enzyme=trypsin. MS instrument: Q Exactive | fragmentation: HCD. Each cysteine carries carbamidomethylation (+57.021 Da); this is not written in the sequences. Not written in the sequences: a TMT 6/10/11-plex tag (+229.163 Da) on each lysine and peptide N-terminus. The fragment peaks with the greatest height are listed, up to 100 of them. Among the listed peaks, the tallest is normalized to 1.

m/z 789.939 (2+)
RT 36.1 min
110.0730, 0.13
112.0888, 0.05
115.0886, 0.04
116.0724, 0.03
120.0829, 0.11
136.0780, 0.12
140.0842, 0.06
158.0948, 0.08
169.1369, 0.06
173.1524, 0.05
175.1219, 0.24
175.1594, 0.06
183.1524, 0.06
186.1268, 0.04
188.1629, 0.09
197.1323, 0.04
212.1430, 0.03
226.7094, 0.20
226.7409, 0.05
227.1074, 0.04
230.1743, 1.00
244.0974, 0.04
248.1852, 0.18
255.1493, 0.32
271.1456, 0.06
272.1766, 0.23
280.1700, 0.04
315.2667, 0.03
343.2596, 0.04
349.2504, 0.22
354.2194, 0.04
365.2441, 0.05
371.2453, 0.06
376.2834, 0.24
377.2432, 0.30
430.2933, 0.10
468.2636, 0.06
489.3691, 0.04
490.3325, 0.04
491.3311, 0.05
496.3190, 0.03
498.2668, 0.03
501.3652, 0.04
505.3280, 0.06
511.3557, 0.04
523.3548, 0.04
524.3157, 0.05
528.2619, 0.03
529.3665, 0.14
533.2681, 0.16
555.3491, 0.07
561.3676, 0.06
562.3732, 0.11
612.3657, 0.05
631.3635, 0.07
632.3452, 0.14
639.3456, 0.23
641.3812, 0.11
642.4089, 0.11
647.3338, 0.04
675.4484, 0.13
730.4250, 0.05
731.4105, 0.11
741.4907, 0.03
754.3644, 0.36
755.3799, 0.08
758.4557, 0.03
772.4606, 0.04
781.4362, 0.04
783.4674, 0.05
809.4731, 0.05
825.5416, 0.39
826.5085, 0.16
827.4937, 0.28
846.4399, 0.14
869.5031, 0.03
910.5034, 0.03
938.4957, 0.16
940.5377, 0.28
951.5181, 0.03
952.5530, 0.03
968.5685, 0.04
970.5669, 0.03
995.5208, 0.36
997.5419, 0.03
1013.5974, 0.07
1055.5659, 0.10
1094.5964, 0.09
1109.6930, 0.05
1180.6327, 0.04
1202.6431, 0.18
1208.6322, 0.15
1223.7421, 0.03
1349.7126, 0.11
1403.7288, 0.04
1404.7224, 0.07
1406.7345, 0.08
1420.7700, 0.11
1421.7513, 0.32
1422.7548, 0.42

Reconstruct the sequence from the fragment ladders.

In neutral form, the 2+ precursor at m/z 789.939 has a mass of 1577.863 Da.

Series: y; read from: C-terminus; start: water plus a proton (19.018):
y1 175.1219: +156.1041 = R
y2 272.1766: +97.0547 = P
y3 371.2453: +99.0687 = V
y? 641.3812: +270.1359 = maybe N + R; order not shown
y? 940.5377: +299.1565 = maybe L/I + W; order not shown
y? 1055.5659: +115.0282 = D
y? 1202.6431: +147.0772 = F
Difference between MH+ and the last y ion: 376.23 = F with the terminal +229.16

From a start of one proton (1.007), the b ions read from the N-terminal end:
b1 377.2432: +376.2359 = F with the terminal +229.16
b2 524.3157: +147.0725 = F
b3 639.3456: +115.0299 = D
b4 754.3644: +115.0188 = tentatively D
b6 938.4957: +184.1313 = maybe A + L/I; order not shown
b7 995.5208: +57.0251 = G
b8 1094.5964: +99.0756 = V
b9 1208.6322: +114.0358 = N
Beyond the last b ion, up to the whole peptide (MH+, less water): 352.23 = a stretch that the mass alone does not identify

These singly charged ions give only part of the sequence: FFD(115.0188 Da)(184.1313 Da)GVNVPR.

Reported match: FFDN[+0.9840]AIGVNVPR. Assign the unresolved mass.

115.0188 = N[+0.9840] (calculated 115.027)
184.1313 = AI (calculated 184.121)
The whole peptide comes to 1577.840 Da, against 1577.863 measured.

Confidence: very strong
Fragment ions: 112.09: Imm-R-NH3; 120.08: Imm-F; 158.09: y1-NH3+; 175.12: y1+; 230.17: whole tag; 255.15: y2-NH3+; 271.15: internal GVN; 272.18: y2+; 349.25: a1+; 354.22: y3-NH3+; 371.25: y3+; 377.24: b1+; 468.26: y4-NH3+; 496.32: a2+; 524.32: b2+; 639.35: b3+; 641.38: y6+; 754.36: b4+; 755.38: b4+ isotope; 781.44: p-NH3++; 910.50: a6+; 938.50: b6+; 940.54: y9+; 995.52: b7+; 1055.57: y10+; 1094.60: b8+; 1180.63: a9+; 1202.64: y11+; 1208.63: b9+